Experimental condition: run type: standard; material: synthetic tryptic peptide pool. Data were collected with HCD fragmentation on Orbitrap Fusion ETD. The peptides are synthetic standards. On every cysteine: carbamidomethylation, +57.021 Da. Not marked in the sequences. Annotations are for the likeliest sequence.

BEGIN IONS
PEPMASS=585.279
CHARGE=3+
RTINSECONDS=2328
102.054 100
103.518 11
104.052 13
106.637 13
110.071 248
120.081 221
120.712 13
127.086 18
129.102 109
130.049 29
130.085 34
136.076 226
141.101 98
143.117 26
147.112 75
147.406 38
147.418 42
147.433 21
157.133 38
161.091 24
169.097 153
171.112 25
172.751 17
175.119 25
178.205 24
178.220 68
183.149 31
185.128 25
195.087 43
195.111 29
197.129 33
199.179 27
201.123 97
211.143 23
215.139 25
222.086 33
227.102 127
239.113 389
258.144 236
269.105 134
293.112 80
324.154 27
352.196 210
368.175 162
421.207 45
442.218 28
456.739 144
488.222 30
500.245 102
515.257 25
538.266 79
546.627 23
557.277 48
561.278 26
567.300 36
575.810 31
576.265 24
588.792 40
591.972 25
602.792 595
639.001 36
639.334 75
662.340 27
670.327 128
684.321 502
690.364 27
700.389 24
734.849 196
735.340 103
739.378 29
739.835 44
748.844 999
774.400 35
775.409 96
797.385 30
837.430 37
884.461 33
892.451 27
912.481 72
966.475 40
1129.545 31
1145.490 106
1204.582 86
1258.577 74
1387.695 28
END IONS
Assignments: 161.091 -> y2; 258.144 -> y3; 239.113 -> b2; 352.196 -> b3; 515.257 -> b4; 662.340 -> b5; 775.409 -> b6; 912.481 -> b7; 456.739 -> b7^2+; 538.266 -> b8^2+; 1204.582 -> b9; 602.792 -> b9^2+; 684.321 -> b10^2+; 748.844 -> b11^2+; 797.385 -> b12^2+; 739.835 -> b11-H2O^2+; 141.101 -> internal-PA-CO; 169.097 -> internal-PA; 227.102 -> internal-EP; 293.112 -> internal-YE; 561.278 -> internal-HLYF; 102.054 -> imm. E; 110.071 -> imm. H; 120.081 -> imm. F; 136.076 -> imm. Y
Best candidate: THLYFLHYEYEPAA (almost certain, 99%)
Modified residues: none; Elemental formula: C85H112N18O23; Calculated mass: 1752.8148 Da; Explained intensity: 63%; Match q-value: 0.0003; Measured neutral mass: 1752.815 Da